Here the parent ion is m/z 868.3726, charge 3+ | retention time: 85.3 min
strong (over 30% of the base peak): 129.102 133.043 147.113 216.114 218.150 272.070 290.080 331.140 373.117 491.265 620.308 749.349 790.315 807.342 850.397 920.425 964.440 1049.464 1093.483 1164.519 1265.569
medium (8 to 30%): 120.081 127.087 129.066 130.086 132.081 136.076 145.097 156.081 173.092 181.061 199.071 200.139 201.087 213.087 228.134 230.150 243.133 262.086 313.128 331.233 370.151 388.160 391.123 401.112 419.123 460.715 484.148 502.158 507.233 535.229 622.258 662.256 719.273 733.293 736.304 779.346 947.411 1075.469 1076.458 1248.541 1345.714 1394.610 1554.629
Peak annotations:
147.113  y1
218.150  y2
331.233  y3
491.265  y4
620.308  y5
749.349  y6
850.397  y7
964.440  y8
1093.483  y9
1164.519  y10
1265.569  y11
1394.610  y12
1554.629  y13
331.140  b2
388.160  b3
535.229  b4
622.258  b5
736.304  b7
807.342  b8
920.425  b9
1049.464  b10
129.102  y1-H2O
130.086  y1-NH3
200.139  y2-H2O
947.411  y8-NH3
1075.469  y9-H2O
1076.458  y9-NH3
1248.541  y11-NH3
313.128  b2-H2O
370.151  b3-H2O
216.114  a1
507.233  a4
779.346  a8
129.066  int GA
145.097  int TA-CO
173.092  int TA
201.087  int AE
243.133  int IE
262.086  int EC[+57.0215]-CO
272.070  int EC[+57.0215]-H2O
290.080  int EC[+57.0215]
401.112  int EC[+57.0215]E-H2O
419.123  int EC[+57.0215]E
120.081  Imm-F
133.043  Imm-C(cam)
Assignment: [+57.0215]-WSGFSGGAIEC[+57.0215]ETAENTEEC[+57.0215]IAK (confidence 0.65)

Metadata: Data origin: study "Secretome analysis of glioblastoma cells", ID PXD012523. The biological material was derived from Homo sapiens. Experimental condition: strain: LN308 glioblastoma cell line; material: conditioned medium (secretome); medium: serum-free DMEM; extract: ethanol-precipitated proteins, tryptic digest. Proteolytic enzyme: trypsin. Instrument used: Q Exactive. Fragmentation used: HCD.